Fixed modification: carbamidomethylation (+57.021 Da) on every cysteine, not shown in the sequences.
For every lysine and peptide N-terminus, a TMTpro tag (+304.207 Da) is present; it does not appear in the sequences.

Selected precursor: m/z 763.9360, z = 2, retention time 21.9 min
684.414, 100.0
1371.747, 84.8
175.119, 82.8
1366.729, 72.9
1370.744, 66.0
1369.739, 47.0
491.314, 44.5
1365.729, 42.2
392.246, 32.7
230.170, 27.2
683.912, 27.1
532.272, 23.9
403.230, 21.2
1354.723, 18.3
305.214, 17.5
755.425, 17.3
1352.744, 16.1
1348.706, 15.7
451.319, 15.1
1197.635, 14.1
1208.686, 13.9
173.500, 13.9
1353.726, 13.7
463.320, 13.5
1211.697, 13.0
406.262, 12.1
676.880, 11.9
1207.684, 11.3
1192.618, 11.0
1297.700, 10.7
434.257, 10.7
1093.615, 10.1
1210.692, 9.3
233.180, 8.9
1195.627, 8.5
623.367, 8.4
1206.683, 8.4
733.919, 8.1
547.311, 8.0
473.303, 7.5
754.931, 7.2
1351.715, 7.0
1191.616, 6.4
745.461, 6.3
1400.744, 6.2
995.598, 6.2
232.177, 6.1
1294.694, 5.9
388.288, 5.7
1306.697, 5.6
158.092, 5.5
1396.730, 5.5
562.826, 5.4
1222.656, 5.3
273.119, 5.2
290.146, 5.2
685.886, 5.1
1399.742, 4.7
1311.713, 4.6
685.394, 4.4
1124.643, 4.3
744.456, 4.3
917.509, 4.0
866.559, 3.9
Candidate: EKEELDR (confidence 60%) / EKEEIDR (confidence 40%)
Precursor neutral mass: 1525.857 Da
Assigned peaks under the best match:
175.12 y1
532.27 y4
403.23 y3
305.21 cleaved tag
755.43 parent-NH3²⁺
1352.74 b6
406.26 a1
676.88 b6²⁺
434.26 b1
1093.62 y6
547.31 y6²⁺
754.93 parent-H2O²⁺
995.60 b3
158.09 y1-NH3
562.83 b4²⁺
273.12 y2-NH3
290.15 y2
1124.64 b4
866.56 b2

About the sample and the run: This one is from Rattus norvegicus. Sample details: material: whole brain. The digesting enzyme was trypsin. Fragmentation by HCD; spectra measured on Orbitrap Fusion.